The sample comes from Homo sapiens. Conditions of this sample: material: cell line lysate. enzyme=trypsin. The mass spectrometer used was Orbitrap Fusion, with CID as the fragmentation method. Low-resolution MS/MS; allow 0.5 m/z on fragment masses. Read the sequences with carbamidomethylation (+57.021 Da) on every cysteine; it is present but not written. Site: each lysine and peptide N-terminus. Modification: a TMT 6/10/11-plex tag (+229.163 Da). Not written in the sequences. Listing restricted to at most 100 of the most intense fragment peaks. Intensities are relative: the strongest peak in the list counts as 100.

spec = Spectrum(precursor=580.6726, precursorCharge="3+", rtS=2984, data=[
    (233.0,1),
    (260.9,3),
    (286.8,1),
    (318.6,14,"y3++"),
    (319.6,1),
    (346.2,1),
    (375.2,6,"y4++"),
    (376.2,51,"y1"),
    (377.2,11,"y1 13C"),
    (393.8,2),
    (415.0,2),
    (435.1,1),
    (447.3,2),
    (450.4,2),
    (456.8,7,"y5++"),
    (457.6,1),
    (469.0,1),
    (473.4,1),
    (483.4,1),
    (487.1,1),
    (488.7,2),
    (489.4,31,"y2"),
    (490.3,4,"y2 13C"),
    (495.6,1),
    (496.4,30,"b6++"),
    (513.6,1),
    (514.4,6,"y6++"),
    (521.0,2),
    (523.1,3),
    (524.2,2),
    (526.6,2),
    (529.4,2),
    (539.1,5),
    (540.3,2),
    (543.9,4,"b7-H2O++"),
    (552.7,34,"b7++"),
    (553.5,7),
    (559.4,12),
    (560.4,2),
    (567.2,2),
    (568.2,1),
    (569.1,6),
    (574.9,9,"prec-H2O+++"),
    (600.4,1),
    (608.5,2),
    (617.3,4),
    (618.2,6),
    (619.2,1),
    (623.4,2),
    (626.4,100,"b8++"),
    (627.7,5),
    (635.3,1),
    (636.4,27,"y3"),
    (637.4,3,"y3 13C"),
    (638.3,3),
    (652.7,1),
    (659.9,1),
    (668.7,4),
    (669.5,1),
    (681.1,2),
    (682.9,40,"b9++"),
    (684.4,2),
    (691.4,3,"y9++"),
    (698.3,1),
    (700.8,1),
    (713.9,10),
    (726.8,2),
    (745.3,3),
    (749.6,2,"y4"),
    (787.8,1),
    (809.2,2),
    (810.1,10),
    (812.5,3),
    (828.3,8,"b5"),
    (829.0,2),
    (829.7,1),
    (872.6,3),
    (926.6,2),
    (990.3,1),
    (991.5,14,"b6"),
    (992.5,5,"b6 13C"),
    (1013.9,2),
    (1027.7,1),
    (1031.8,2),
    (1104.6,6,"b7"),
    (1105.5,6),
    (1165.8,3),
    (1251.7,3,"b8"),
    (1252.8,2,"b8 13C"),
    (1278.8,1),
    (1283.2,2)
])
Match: EQLIDYLM(+15.99)LK
Probability correct: 99%
Modified residues: oxidation on M8; Chemical formula: C74[13C]8H136N14[15N]2O22S; Calculated monoisotopic mass: 1738.9945 Da; Matched intensity: 71%; Cleavages seen: 7 of 9; Stretches of unproven order: Q2-I4